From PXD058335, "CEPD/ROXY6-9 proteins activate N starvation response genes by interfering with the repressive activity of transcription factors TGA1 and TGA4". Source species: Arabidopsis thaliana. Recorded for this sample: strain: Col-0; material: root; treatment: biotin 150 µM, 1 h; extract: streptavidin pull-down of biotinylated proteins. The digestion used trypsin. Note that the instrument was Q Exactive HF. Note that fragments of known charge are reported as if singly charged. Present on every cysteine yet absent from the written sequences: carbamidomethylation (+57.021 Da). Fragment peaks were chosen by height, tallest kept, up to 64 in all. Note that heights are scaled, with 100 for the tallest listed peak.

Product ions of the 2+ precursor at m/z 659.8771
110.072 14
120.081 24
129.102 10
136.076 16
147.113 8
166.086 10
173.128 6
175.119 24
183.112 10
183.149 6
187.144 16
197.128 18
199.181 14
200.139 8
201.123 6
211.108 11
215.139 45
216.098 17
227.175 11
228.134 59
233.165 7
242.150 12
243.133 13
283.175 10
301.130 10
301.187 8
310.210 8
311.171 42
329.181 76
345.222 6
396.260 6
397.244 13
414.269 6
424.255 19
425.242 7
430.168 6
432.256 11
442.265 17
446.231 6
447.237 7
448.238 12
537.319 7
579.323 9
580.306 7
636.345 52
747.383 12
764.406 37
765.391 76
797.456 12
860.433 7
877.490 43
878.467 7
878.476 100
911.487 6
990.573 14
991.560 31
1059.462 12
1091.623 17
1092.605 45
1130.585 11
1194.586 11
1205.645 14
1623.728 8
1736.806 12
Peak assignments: 120.081 immonium F, 175.119 y1, 187.144 internal-TL-CO, 197.128 internal-TL-H2O, 199.181 internal-LL-CO, 200.139 a2, 211.108 b2-NH3, 215.139 internal-TL, 216.098 internal-NT, 227.175 internal-LL, 228.134 b2, 242.150 internal-LQ, 301.187 a3, 311.171 b3-H2O, 329.181 b3, 345.222 y3, 414.269 a4, 424.255 b4-H2O, 425.242 b4-NH3, 432.256 y4, 442.265 b4, 579.323 y5, 636.345 y6, 747.383 y7-NH3, 764.406 y7, 877.490 y8, 990.573 y9, 1091.623 y10
Candidate peptides:
#1 INTLLQGFSGIR - 99%
Formula: C59H99N17O17; Calculated mass: 1317.7405 Da; Intensity explained: 54%; Bonds covered: 9 of 11; Precursor neutral mass: 1317.740 Da; Order taken from the database: I1-N2, G10-I11